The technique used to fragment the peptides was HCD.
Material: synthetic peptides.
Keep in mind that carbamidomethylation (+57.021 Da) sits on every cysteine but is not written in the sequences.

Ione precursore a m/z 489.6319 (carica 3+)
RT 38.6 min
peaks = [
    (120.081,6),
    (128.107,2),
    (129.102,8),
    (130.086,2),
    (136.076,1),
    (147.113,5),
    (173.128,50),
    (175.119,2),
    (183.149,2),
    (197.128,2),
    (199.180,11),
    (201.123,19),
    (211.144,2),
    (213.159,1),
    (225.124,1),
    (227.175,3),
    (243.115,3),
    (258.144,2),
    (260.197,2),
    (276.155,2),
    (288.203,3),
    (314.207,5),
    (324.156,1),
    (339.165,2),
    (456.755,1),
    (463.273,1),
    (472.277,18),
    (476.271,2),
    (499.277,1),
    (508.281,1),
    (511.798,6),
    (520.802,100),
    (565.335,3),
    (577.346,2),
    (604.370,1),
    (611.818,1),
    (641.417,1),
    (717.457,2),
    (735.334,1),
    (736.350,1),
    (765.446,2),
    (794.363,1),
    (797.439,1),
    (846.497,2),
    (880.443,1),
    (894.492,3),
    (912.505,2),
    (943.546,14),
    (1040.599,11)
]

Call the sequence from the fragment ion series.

The neutral mass calculated from the precursor m/z 489.6319 and charge 3+ is 1465.874 Da.

The y series is read from the C-terminus and starts from water plus a proton (19.018):
y1 147.113: +128.095 = K
y2 276.155: +129.042 = E
y4 476.271: +200.116 = a gap that fits L/I + S, or T + V (order open)
y5 604.370: +128.099 = K
y6 717.457: +113.087 = L/I
y7 846.497: +129.040 = E
y8 943.546: +97.049 = P
y9 1040.599: +97.053 = P
The gap from the last y ion to the whole peptide (MH+) is 426.28, which corresponds to a gap, not read here

The b series is read from the N-terminus and starts from a proton (1.007):
b2 201.123: +200.116 = a gap that fits L/I + S, or T + V (order open)
b3 314.207: +113.084 = L/I

Joining the ladders at b 314.207 and y 1040.599: 113.08 = L/I

Result: <gap 200.116>LLPPELK<gap 200.116>EK, incomplete where a mass is shown. Each L may be isoleucine.

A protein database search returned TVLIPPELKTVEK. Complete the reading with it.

200.116 = TV (calculated 200.116)
200.116 = TV (calculated 200.116)
The peptide's calculated mass is 1465.876 Da.

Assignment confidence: 99%
Matched peaks:
y1: 147.113
y2: 276.155
y4: 476.271
y5: 604.370
y6: 717.457
y7: 846.497
y8: 943.546
y8++: 472.277
y9: 1040.599
y9++: 520.802
y10++: 577.346
b2: 201.123
b3: 314.207
y1-H2O: 129.102
y1-NH3: 130.086
y2-H2O: 258.144
y8-H2O++: 463.273
y9-H2O++: 511.798
a2: 173.128
IP-CO internal: 183.149
LI-CO internal: 199.180
IP internal: 211.144
VL internal: 213.159
LI internal: 227.175
PPE internal: 324.156
PPELK internal: 565.335